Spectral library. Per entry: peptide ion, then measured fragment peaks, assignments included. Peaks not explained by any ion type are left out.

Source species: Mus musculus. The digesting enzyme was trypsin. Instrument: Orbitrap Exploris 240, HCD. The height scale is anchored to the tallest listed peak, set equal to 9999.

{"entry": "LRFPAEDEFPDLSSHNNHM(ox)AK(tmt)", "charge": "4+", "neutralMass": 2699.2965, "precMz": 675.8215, "moz": [110.070, 120.079, 185.089, 213.084, 227.062, 230.167, 245.073, 252.105, 253.162, 270.188, 376.270, 413.162, 417.254, 447.306, 516.772, 530.340, 532.590, 548.770, 557.346, 560.288, 585.341, 592.286, 594.340, 603.804, 635.802, 637.283, 660.344, 667.398, 686.385, 692.342, 714.380, 731.398, 741.344, 766.380, 781.438, 798.382, 829.406, 895.482, 930.452, 958.446, 1077.517, 1105.514, 1317.592], "abundance": [2785, 9999, 884, 1902, 338, 1467, 648, 356, 1126, 767, 1561, 475, 632, 2126, 1074, 2201, 400, 826, 420, 404, 1543, 312, 954, 950, 595, 312, 1450, 1427, 668, 625, 1523, 373, 400, 1911, 987, 641, 7260, 1056, 2123, 5761, 1664, 707, 350], "label": ["Imm-H", "Imm-F", "PD-CO internal", "PD internal", "ED-H2O internal", "intact tag", "ED internal", "HN internal", "b2-NH3", "b2", "y1", "PAED internal", "b3", "y2", "y7-CH4SO++", "y3-CH4SO", "y12+++", "y7++", "a5", "y8-CH4SO++", "b5", "y8++", "y3", "y9-CH4SO++", "y9++", "PDLSSH internal", "y10-CH4SO++", "y4-CH4SO", "a6", "y10++", "b6", "y4", "y11-NH3++", "y12-CH4SO++", "y5-CH4SO", "y12++", "b7", "y6-CH4SO", "a8", "b8", "a9", "b9", "b11"]}
Confidence in the match: secure, 99%

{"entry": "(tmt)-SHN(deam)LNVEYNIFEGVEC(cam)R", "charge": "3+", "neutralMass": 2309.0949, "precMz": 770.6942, "moz": [110.070, 120.079, 136.074, 158.090, 175.116, 186.121, 200.136, 201.120, 214.115, 227.631, 228.131, 229.115, 230.167, 278.109, 285.143, 317.197, 318.118, 334.134, 335.144, 341.684, 389.701, 390.192, 398.705, 426.260, 447.158, 448.238, 454.254, 464.185, 504.245, 512.759, 569.279, 594.288, 594.791, 620.271, 651.309, 682.360, 731.299, 749.310, 796.402, 867.474, 895.467, 896.376, 1009.460, 1024.509, 1123.500, 1286.561, 1415.604], "abundance": [623, 1130, 3049, 846, 1484, 652, 599, 804, 516, 513, 676, 653, 950, 730, 2456, 872, 1038, 881, 2783, 2041, 1171, 855, 9999, 651, 549, 4072, 4409, 831, 724, 5185, 4704, 506, 549, 4760, 858, 1653, 521, 2739, 2717, 664, 854, 6142, 1462, 1278, 1669, 1245, 454], "label": ["Imm-H", "Imm-F", "Imm-Y", "y1-NH3", "y1", "NV-CO internal", "LN-CO internal", "N(deam)L-CO internal", "NV internal", "b2++", "LN internal", "N(deam)L internal", "intact tag", "YN internal", "b3++", "b1", "y2-NH3", "FEG internal", "y2", "b4++", "b5-H2O++", "b5-NH3++", "b5++", "a2", "y3-NH3", "b6++", "b2", "y3", "b7-NH3++", "b7++", "b3", "b8++", "b8++ isotope", "y5", "b9++", "b4", "y6-H2O", "y6", "b5", "a6", "b6", "y7", "y8", "b7", "y9", "y10", "y11"]}
Confidence in the match: secure, 99%

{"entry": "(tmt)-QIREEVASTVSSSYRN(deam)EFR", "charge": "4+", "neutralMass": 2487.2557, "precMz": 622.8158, "moz": [112.085, 120.079, 136.074, 158.090, 173.126, 175.116, 201.120, 230.166, 305.156, 322.182, 358.224, 443.246, 451.223, 471.305, 528.297, 562.807, 566.246, 571.813, 573.753, 610.376, 613.331, 618.560, 641.665, 680.005, 680.342, 715.383, 717.324, 723.021, 739.418, 752.842, 753.341, 802.374, 802.875, 868.386, 868.459, 955.411, 1042.442, 1129.474], "abundance": [2259, 4033, 3743, 1793, 1969, 6454, 1156, 5741, 1450, 9999, 1863, 2925, 5904, 1252, 3511, 1777, 3212, 4918, 1796, 1490, 3439, 1847, 1190, 3174, 4487, 1257, 2503, 1396, 2589, 2414, 2694, 1182, 1550, 1369, 3488, 1759, 1655, 2520], "label": ["Imm-R-NH3", "Imm-F", "Imm-Y", "y1-NH3", "TV-CO internal", "y1", "TV internal", "intact tag", "y2-NH3", "y2", "b1", "b5++", "y3", "b2", "b7++", "b8-H2O++", "y4", "b8++", "y9++", "b3-NH3", "b9-H2O++", "precursor-NH3++++", "b15+++", "b16+++", "b16+++ isotope", "b11++", "y12++", "b17+++", "b4-NH3", "y13++", "y13++ isotope", "y14++", "y14++ isotope", "y6-NH3", "b5-NH3", "y7-NH3", "y8-NH3", "y9-NH3"]}
Confidence in the match: secure, 98%